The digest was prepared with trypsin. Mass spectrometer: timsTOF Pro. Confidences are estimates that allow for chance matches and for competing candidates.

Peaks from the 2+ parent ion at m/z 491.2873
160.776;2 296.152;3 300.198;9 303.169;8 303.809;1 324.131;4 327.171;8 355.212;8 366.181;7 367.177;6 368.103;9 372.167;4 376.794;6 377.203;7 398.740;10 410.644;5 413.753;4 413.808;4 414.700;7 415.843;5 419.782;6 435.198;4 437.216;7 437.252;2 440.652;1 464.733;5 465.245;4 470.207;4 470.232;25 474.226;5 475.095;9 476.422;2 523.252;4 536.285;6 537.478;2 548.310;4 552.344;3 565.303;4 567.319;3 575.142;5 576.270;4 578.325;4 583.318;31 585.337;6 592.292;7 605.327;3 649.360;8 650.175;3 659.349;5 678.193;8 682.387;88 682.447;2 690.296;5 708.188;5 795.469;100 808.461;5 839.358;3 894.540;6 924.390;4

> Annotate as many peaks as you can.
* 355.212 = y3 +HAK
* 470.232 = y4 +D
* 583.318 = y5 +I
* 682.387 = y6 +V
* 795.469 = y7 +L
* 894.540 = y8 +V
* 565.303 = y5-H2O
* 324.131 = int. DHA
* 437.216 = int. IDHA
* 465.245 = int. VIDH

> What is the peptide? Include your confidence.
SVLVIDHAK - 99%